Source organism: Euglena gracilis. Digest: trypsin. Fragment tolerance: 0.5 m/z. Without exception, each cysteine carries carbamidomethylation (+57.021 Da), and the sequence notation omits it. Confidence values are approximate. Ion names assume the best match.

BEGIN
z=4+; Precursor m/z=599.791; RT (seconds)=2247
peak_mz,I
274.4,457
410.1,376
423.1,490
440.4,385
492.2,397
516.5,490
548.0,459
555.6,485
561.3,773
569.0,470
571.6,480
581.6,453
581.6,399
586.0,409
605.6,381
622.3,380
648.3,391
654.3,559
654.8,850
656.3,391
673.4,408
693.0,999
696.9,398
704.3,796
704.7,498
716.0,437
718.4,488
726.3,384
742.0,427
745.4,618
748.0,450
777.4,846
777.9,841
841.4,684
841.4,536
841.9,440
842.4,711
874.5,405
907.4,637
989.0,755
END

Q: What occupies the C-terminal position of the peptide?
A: R (arginine).

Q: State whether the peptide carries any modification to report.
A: Yes, it is modified: oxidation on M18.

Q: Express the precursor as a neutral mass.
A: 2395.135 Da, where the mass equals 4 times (m/z − 1.00728).

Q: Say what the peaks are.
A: {"561.3": "y9++", "654.8": "y10++ +W", "704.3": "y11++ +V", "777.4": "y12++ +F", "841.4": "y13++ +Q", "907.4": "y14++ +M", "989.0": "y15++ or b16++"}

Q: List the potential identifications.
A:
1) GVYTYMQFVWNKKQSDVM[+15.9949]R: high

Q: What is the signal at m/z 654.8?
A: The identity of the m/z 654.8 peak is y10++: the last 10 residues (WNKKQSDVMR), charge 2+.

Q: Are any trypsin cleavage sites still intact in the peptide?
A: No cut occurred after K12 and K13, so the count is 2.

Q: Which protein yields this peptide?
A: Ribosomal protein L15 (A0A7L5NT13), residues 2 to 20.

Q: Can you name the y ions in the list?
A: y9, y10, y11, y12, y13 and y14.